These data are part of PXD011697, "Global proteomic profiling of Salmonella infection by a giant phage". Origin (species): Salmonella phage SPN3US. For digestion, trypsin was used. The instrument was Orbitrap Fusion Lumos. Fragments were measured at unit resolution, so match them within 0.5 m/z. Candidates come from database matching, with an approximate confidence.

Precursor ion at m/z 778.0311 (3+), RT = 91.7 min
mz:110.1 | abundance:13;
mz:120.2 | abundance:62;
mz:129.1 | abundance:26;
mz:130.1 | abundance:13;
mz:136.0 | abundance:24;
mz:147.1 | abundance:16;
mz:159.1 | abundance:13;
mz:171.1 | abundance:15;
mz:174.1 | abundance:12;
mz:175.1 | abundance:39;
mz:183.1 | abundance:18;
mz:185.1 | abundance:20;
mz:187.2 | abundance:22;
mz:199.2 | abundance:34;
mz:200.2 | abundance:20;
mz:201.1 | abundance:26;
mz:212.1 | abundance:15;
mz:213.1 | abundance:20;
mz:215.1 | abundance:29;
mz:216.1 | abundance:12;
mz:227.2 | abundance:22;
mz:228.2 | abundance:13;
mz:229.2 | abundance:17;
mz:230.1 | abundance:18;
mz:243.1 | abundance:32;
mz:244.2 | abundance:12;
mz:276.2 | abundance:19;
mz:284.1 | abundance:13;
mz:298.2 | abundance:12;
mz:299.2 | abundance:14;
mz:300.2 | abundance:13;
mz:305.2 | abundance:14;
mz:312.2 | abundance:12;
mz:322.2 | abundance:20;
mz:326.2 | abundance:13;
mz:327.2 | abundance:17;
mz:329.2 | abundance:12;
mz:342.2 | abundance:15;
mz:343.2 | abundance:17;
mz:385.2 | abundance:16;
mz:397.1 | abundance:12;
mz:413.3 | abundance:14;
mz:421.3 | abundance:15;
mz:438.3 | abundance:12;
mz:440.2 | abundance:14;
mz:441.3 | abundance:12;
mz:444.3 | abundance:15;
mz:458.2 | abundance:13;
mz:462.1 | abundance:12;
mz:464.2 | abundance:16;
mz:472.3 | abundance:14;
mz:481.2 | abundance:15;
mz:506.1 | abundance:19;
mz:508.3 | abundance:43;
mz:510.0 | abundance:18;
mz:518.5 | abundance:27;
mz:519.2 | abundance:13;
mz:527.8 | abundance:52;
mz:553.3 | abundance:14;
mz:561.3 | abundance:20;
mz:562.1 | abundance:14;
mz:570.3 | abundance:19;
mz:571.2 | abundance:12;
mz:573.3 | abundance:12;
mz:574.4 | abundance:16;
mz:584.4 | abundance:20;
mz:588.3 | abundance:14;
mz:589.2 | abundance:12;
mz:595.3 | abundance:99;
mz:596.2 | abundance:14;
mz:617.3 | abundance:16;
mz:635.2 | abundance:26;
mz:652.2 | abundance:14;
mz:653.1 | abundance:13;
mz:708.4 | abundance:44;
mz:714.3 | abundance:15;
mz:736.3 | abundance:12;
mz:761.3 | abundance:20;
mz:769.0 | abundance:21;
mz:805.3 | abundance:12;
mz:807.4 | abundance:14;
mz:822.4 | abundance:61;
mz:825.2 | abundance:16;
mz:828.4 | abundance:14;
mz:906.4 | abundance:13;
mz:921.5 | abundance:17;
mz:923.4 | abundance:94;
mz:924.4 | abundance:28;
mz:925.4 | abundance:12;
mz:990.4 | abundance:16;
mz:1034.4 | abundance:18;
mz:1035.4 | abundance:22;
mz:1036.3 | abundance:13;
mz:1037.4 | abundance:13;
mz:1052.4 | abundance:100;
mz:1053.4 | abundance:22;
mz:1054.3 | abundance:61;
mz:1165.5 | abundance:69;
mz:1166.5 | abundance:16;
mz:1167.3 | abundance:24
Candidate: M(ox)KDDEW(kyn)NDIIETNLSSVFR, probability 60%; alternatively M(ox)KDDEW(kyn)NDILETNLSSVFR, probability 30%
Observed mass: 2331.071 Da
Fragment ions (first sequence): 120.2 [immonium F], 175.1 [y1], 276.2 [b2], 322.2 [y2], 413.3 [b6++], 421.3 [y3], 506.1 [b4], 508.3 [y4], 527.8 [b8++], 584.4 [b9++], 595.3 [y5], 596.2 [y5 iso1], 635.2 [b5], 708.4 [y6], 822.4 [y7], 825.2 [b6], 923.4 [y8], 924.4 [y8 iso1], 1052.4 [y9], 1053.4 [y9 iso1], 1054.3 [b8], 1165.5 [y10], 1166.5 [y10 iso1], 1167.3 [b9]